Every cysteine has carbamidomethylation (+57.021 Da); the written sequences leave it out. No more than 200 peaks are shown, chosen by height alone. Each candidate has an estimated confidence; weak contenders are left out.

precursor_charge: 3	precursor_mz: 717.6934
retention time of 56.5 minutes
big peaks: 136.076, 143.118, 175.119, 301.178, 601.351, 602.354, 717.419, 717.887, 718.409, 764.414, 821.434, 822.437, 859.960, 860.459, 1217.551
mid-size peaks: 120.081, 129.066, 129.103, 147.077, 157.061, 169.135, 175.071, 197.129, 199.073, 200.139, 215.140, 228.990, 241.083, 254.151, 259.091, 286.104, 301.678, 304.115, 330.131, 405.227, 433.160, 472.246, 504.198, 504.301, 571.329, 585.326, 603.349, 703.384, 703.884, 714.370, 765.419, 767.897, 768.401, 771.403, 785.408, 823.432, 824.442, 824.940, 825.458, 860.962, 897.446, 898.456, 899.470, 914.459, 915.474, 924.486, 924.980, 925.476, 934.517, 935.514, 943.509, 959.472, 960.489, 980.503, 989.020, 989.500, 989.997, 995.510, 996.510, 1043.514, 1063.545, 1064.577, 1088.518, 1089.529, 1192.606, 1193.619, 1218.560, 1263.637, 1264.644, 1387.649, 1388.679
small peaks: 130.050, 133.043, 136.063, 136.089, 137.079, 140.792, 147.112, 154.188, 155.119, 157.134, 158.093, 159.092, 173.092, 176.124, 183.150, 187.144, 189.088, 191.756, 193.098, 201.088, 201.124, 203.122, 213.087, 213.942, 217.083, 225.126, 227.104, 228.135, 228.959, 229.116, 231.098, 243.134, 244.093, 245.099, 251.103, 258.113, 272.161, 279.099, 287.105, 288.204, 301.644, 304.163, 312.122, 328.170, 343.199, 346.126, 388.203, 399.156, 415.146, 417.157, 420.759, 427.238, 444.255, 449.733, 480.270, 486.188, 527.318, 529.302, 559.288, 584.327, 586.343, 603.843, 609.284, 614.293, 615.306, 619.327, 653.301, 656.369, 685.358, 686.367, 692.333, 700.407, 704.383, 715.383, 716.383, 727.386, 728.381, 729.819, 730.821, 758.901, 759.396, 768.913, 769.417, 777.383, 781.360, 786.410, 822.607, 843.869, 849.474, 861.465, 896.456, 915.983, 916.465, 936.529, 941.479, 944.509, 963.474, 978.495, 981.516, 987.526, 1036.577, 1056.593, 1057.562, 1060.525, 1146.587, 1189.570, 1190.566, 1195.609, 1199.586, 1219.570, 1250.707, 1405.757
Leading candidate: SSEEALEK[Methyl]AEEIGYPVMVR
Assignment confidence: very likely, 85%
Mods: methylation on K8; Mass error: +0.9 ppm; Matched intensity: 61%; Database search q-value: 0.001; Measured neutral mass: 2150.058 Da
Fragment annotation: 136.076 imm Y; 137.079 imm Y iso1; 147.077 a2; 157.061 b2-H2O; 158.093 y1-NH3; 169.135 int(PV-CO); 173.092 int(EA-CO); 175.071 b2; 175.119 y1; 176.124 y1 iso1; 189.088 int(SE-CO); 197.129 int(PV); 199.073 int(SE-H2O); 201.088 int(EA); 203.122 y3²⁺; 215.140 int(LE-CO); 217.083 int(SE); 225.126 int(LE-H2O); 231.098 int(EE-CO); 241.083 int(EE-H2O); 243.134 int(LE); 254.151 int(EK[Methyl]-H2O); 259.091 int(EE); 272.161 int(EK[Methyl]); 286.104 b3-H2O; 287.105 b3-H2O iso1; 301.178 y5²⁺; 301.678 y5²⁺ iso1; 304.115 b3; 312.122 int(EEA-H2O); 328.170 int(PVM); 330.131 int(EEA); 343.199 int(EK[Methyl]A); 346.126 int(SEE); 388.203 y3-NH3; 405.227 y3; 415.146 b4-H2O; 427.238 int(PVMV); 433.160 b4; 486.188 b5-H2O; 504.198 b5; 504.301 y4; 584.327 y5-NH3; 601.351 y5; 602.354 y5 iso1; 609.284 b11²⁺; 703.384 y12²⁺; 703.884 y12²⁺ iso1; 704.383 y12²⁺ iso2; 758.901 y13-H2O²⁺; 759.396 y13-NH3²⁺; 764.414 y6; 765.419 y6 iso1; 767.897 y13²⁺; 768.401 y13²⁺ iso1; 821.434 y7; 822.437 y7 iso1; 824.442 y14²⁺; 824.940 y14²⁺ iso1; 859.960 y15²⁺; 860.459 y15²⁺ iso1; 860.962 y15²⁺ iso2; 861.465 y15²⁺ iso3; 915.474 y16-H2O²⁺; 915.983 y16-H2O²⁺ iso1; 924.486 y16²⁺; 924.980 y16²⁺ iso1; 925.476 y16²⁺ iso2; 934.517 y8; 935.514 y8 iso1; 959.472 b9; 980.503 y17-NH3²⁺; 989.020 y17²⁺; 1063.545 y9; 1088.518 b10; 1089.529 b10 iso1; 1192.606 y10; 1193.619 y10 iso1; 1217.551 b11; 1218.560 b11 iso1; 1219.570 b11 iso2; 1263.637 y11; 1264.644 y11 iso1; 1387.649 b13; 1405.757 y12

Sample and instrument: Proteins were digested with trypsin. The instrument was Orbitrap Exploris 480, and the fragmentation method was HCD.